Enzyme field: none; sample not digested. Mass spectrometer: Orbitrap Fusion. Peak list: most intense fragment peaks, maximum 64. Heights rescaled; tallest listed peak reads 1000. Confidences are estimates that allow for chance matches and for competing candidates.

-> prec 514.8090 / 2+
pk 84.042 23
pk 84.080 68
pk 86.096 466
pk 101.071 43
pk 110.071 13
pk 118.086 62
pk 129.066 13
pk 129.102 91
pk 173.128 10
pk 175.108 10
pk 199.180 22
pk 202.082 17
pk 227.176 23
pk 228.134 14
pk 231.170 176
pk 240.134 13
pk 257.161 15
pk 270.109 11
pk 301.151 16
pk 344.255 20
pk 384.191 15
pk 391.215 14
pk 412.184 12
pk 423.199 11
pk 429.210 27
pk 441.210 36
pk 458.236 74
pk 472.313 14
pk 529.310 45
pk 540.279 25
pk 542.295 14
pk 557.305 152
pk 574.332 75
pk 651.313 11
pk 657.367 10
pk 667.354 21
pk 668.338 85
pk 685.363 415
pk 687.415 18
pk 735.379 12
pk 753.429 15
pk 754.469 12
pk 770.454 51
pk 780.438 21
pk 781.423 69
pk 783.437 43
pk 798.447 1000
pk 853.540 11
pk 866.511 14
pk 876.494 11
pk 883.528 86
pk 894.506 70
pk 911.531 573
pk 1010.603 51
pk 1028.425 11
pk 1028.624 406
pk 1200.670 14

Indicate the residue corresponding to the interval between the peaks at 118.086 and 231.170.
They sit 113.084 apart, and that matches leucine or isoleucine (L/I) (residue mass 113.084).

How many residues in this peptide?
Residues: 9.

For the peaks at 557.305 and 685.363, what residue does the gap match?
A residue mass of 128.059, that of glutamine (Q), matches the observed gap of 128.058.

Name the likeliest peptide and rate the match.
KQSNVQILV, high, 99%

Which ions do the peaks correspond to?
y1 (118.09), y2 (231.17), y3 (344.26), y4 (472.31), b2 (257.16), b4 (458.24), b5 (557.31), b6 (685.36), b7 (798.45), b8 (911.53), b2-NH3 (240.13), b4-NH3 (441.21), b5-NH3 (540.28), b6-H2O (667.35), b6-NH3 (668.34), b7-H2O (780.44), b7-NH3 (781.42), b7-NH3^2 (391.22), b8-NH3 (894.51), a5 (529.31), a6 (657.37), a7 (770.45), internal-IL-CO (199.18), internal-SN (202.08), internal-IL (227.18), internal-VQ (228.13), internal-SNV (301.15), internal-QSNV (429.21), K-NH3 immonium (84.08), L/I immonium (86.10), Q immonium (101.07)

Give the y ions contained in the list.
y1, y2, y3 and y4.